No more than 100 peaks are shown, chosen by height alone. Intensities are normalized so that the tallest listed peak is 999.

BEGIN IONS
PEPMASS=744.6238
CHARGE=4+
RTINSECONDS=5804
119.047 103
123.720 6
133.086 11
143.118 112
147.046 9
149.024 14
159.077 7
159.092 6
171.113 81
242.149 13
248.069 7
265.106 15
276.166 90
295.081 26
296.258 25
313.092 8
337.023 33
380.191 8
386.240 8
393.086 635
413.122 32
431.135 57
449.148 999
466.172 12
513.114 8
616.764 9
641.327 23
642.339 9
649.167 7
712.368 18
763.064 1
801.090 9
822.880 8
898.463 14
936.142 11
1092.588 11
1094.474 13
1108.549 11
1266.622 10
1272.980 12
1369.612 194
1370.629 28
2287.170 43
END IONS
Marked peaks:
mz,ion
276.166,y2 +TR
641.327,y5 +HLD
712.368,y6 +A
898.463,y7 +W
1369.612,y11
1108.549,y19^2
2287.170,y20 +A
763.064,y20^3
171.113,b2 +GL
242.149,b3 +A
143.118,a2
380.191,int LHE
159.092,imm(W)
Potential peptides:
1. GLASSC[Carbamidomethyl]LAAAILHELVPC[Carbamidomethyl]VDWAHLDTR (90%)
Mods: carbamidomethylation on C6 and carbamidomethylation on C18
Calculated mass: 2974.4793 Da
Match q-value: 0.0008
Source protein: Cytosol aminopeptidase (S-Lap7, Q500X4)
Position in protein: 461-487
Taxon: Drosophila melanogaster
Precursor neutral mass: 2974.466 Da
Order not fixed by the main ion series: G1-L2, S4-L7, A9-V16, P17-D20, H23-D25, T26-R27

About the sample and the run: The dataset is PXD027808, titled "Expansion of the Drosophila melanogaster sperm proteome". The analysed material came from Drosophila melanogaster. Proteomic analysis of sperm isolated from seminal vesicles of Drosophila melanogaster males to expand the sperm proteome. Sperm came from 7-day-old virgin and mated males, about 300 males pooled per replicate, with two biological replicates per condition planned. Sample conditions: strain: w1118; material: sperm from seminal vesicles; time: 7 days old; medium: cornmeal medium. Proteins were cut into peptides with trypsin. The mass spectrometer was Q Exactive.